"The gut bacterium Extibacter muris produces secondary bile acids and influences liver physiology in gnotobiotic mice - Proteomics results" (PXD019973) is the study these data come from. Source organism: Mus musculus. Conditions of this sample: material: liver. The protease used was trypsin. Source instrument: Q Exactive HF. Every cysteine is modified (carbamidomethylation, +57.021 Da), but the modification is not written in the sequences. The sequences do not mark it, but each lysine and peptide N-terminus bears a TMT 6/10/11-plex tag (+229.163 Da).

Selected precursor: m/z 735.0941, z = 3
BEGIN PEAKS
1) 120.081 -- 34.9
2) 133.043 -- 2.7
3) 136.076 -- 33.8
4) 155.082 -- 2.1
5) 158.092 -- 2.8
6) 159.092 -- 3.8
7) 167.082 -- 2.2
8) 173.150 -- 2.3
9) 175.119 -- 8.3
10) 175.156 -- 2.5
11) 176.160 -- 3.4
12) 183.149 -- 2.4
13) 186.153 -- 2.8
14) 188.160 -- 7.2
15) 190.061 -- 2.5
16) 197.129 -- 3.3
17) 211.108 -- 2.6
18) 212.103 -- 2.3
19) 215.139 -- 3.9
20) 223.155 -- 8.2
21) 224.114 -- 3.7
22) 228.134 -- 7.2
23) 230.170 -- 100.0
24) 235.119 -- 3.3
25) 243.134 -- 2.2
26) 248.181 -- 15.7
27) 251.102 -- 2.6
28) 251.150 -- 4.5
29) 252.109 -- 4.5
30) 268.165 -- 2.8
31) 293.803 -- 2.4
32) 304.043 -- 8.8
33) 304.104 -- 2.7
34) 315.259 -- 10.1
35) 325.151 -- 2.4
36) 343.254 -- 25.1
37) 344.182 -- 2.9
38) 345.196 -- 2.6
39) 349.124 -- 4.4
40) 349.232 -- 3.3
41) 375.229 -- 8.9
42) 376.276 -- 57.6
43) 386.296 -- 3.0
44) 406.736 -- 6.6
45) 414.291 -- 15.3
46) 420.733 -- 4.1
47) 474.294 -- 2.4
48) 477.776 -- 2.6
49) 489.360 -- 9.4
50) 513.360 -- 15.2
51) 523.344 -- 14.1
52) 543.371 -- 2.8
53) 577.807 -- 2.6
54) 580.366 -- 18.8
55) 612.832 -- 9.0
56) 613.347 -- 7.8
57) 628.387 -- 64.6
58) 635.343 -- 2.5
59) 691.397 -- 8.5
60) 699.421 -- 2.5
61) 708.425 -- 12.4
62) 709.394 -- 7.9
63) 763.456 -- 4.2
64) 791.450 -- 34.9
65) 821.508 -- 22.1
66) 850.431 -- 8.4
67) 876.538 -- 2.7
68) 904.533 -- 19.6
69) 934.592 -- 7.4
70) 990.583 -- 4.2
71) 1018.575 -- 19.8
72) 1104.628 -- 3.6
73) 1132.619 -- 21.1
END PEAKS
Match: LAVDYLNNHLLQGFK - firm
Modified residues: only the fixed ones; Theoretical neutral mass: 2202.2567 Da; Precursor error: +1.7 ppm; Share of listed intensity explained: 76%; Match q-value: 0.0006; Specificity: one end was not made by the enzyme; Residues whose order the peaks leave open: none
Assigned peaks: {"y1 +K": 376.276, "y2 +F": 523.344, "y3 +G": 580.366, "y4 +Q": 708.425, "y5 +L": 821.508, "y6 +L": 934.592, "b1 +L": 343.254, "b2 +A": 414.291, "b3 +V": 513.360, "b4 +D": 628.387, "b5 +Y": 791.450, "b6 +L": 904.533, "b7 +N": 1018.575, "b8 +N": 1132.619, "b9²⁺ +H": 635.343, "y4-NH3": 691.397, "a1": 315.259, "a2": 386.296, "a5": 763.456, "a6": 876.538, "a7": 990.583, "a8": 1104.628, "int(HL-CO)": 223.155, "int(NH-CO)": 224.114, "int(LN)": 228.134, "int(HL)": 251.150, "int(NH)": 252.109, "imm. F": 120.081, "imm. Y": 136.076, "whole tag": 230.170}